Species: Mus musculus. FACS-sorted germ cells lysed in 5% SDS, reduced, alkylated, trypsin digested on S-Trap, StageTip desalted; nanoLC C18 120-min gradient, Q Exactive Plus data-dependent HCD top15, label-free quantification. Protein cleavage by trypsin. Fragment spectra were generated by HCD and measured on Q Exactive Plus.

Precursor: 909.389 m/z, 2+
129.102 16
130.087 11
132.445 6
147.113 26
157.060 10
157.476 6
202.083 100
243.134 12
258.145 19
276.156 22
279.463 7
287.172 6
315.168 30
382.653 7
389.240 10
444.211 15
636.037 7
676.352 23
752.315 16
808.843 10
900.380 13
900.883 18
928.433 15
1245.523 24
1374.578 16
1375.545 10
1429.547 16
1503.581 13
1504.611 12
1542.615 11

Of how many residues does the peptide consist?
A total of 16 residues.

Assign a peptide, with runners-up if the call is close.
SNLEESDDHDGTEIEK, 0.99

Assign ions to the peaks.
147.113	y1
276.156	y2
389.240	y3
676.352	y6
928.433	y8
1245.523	y11
1374.578	y12
1503.581	y13
752.315	y13^2+
808.843	y14^2+
202.083	b2
315.168	b3
444.211	b4
1429.547	b13
1542.615	b14
129.102	y1-H2O
130.087	y1-NH3
258.145	y2-H2O
287.172	a3
900.380	parent-H2O^2+
900.883	parent-NH3^2+
243.134	int LE

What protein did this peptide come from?
Serine/threonine-protein kinase 31 (Stk31, Q99MW1), residues 652 to 667.

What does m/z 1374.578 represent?
Peak at m/z 1374.578, assigned y12: the last 12 residues (ESDDHDGTEIEK), charge 1+.